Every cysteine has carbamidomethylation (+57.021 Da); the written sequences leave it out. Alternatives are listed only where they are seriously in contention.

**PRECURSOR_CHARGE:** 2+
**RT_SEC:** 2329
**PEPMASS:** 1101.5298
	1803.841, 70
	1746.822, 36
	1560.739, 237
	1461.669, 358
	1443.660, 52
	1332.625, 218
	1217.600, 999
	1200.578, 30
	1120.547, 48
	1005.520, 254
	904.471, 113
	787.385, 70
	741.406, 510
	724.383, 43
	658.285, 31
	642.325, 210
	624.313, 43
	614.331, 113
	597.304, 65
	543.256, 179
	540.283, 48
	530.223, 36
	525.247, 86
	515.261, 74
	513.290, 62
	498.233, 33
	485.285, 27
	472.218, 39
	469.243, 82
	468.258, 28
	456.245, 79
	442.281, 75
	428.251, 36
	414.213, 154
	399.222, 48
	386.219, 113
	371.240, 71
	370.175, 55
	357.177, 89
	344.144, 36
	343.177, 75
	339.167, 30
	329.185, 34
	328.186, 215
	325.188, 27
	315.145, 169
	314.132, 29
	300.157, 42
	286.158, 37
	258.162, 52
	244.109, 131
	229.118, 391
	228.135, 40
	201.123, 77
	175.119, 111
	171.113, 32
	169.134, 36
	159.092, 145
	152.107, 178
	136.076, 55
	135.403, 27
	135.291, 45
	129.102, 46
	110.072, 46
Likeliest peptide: VEVAGWVEDPDTYPMAAK[+68.0262]R
Certainty: near certain
Chemical formula: C99H148N24O31S; Precursor mass error: -0.6 ppm; Share of listed intensity explained: 65%; Backbone bonds with an ion: 13 of 18; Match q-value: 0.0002; Protein: Asparagine--tRNA ligase (asnS, P58694); Species: Escherichia coli
Assigned peaks: {"y1": 175.119, "y2": 371.240, "y3": 442.281, "y7": 904.471, "y8": 1005.520, "y9": 1120.547, "y10": 1217.600, "y11": 1332.625, "y13": 1560.739, "y14": 1746.822, "y15": 1803.841, "b2": 229.118, "b3": 328.186, "b4": 399.222, "b5": 456.245, "b6": 642.325, "y6-NH3": 724.383, "y10-NH3": 1200.578, "b6-H2O": 624.313, "a2": 201.123, "a5": 428.251, "a6": 614.331, "int VA": 171.113, "int VAG": 228.135, "int GW": 244.109, "int EVA": 300.157, "int PDT": 314.132, "int AGW": 315.145, "int GWV": 343.177, "int VED": 344.144, "int EVAG": 357.177, "int VAGW": 414.213, "int GWVE": 472.218, "int WVED": 530.223, "immonium Y": 136.076, "immonium W": 159.092}

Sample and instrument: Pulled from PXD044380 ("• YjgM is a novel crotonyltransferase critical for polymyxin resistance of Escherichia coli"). Source species: Escherichia coli. Conditions of this sample: material: whole-cell protein; genotype: wild type; extract: crotonyl-lysine peptide enrichment. Cleavage enzyme: trypsin. These are HCD spectra acquired on Q Exactive.